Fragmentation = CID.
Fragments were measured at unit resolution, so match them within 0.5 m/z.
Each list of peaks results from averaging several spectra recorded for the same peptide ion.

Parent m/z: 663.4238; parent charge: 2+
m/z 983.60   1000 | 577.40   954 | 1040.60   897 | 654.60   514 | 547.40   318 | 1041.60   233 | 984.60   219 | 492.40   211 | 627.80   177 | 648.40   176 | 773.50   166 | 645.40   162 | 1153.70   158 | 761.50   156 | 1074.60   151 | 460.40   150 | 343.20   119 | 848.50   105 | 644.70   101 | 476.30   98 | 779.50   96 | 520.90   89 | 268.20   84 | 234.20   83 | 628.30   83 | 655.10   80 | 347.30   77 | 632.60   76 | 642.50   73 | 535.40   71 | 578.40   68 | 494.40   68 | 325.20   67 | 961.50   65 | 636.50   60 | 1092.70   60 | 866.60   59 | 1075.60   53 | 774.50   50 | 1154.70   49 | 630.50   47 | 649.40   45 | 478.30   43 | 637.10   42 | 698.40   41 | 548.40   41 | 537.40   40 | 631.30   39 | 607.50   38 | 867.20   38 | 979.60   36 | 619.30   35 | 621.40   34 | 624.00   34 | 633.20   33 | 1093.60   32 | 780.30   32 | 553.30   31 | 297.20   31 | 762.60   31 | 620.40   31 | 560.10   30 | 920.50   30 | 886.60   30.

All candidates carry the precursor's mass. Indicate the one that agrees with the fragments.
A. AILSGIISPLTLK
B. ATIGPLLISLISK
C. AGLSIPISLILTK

B, namely ATIGPLLISLISK.

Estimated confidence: 0.99
Marked peaks: 234.20 (y2 +SK) | 347.30 (y3 +I) | 460.40 (y4 +L) | 547.40 (y5 +S) | 773.50 (y7 +LI) | 886.60 (y8 +L) | 983.60 (y9 +P) | 492.40 (y9++) | 1040.60 (y10 +G) | 520.90 (y10++) | 1153.70 (y11 +I) | 577.40 (y11++) | 627.80 (y12++ +T) | 343.20 (b4) | 553.30 (b6 +PL) | 779.50 (b8 +LI) | 866.60 (b9 +S) | 979.60 (b10 +L) | 1092.70 (b11 +I) | 642.50 (y6-H2O) | 268.20 (b3-H2O) | 325.20 (b4-H2O) | 535.40 (b6-H2O) | 648.40 (b7-H2O) | 761.50 (b8-H2O) | 848.50 (b9-H2O) | 961.50 (b10-H2O) | 1074.60 (b11-H2O) | 654.60 (prec-H2O++) | 548.40 (y5 iso1) | 649.40 (b7-H2O iso1) | 762.60 (b8-H2O iso1) | 774.50 (y7 iso1) | 984.60 (y9 iso1) | 1041.60 (y10 iso1) | 1075.60 (b11-H2O iso1) | 1093.60 (b11 iso1) | 1154.70 (y11 iso1)